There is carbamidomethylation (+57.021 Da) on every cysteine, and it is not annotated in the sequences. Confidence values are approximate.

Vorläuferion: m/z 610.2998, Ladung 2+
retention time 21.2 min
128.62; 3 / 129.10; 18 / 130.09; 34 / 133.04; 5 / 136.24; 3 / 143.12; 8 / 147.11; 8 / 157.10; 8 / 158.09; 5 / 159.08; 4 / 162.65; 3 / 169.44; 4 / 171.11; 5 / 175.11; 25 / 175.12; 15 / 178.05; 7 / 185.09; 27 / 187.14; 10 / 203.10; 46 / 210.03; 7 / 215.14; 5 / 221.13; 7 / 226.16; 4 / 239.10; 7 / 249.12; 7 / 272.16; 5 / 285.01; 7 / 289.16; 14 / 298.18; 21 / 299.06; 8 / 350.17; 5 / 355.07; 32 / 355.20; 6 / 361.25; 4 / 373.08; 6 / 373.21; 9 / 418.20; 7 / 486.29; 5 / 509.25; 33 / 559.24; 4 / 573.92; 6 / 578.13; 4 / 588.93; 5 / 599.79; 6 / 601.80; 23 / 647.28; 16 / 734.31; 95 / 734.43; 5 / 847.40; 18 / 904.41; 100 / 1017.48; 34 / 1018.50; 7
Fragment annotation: 175.12 (y1), 289.16 (y2), 418.20 (y3), 647.28 (y5), 734.31 (y6), 847.40 (y7), 904.41 (y8), 1017.48 (y9), 509.25 (y9++), 203.10 (b2), 373.21 (b4), 486.29 (b5), 158.09 (y1-NH3), 185.09 (b2-H2O), 298.18 (b3-H2O), 355.20 (b4-H2O), 175.11 (a2), 601.80 (precursor-NH3++), 143.12 (int. IG-CO), 171.11 (int. IG), 187.14 (int. TI-CO), 215.14 (int. TI), 272.16 (int. TIG)
Peptide call: TTIGISNDENR
Confidence in the match: 99%
Mods: none; Elemental formula: C48H82N16O21; Theoretical neutral mass: 1218.5840 Da; Explained intensity: 70%; Cleavages seen: 8 of 10; Protein: RapA guanosine triphosphatase-activating protein B (rapgapB, Q54SS8); Position in protein: 295-305; Measured neutral mass: 1218.585 Da

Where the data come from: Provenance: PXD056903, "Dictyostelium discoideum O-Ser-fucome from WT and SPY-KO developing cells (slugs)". The sample was sourced from Dictyostelium discoideum. O-fucosylated proteins of Dictyostelium discoideum slugs were captured by immunoprecipitation with anti-O-Ser-fucose antibodies. Wild-type AX3 was compared with a spy knockout lacking the O-fucosyltransferase, using three biological replicates with three technical replicates each. Sample details: strain: AX3; genotype: wild type; treatment: immunoprecipitation with anti-O-Ser-fucose antibody; extract: anti-FOS immunoprecipitate. Proteolysis was carried out with trypsin. Instrument used: Q Exactive Plus. Fragmentation used: HCD.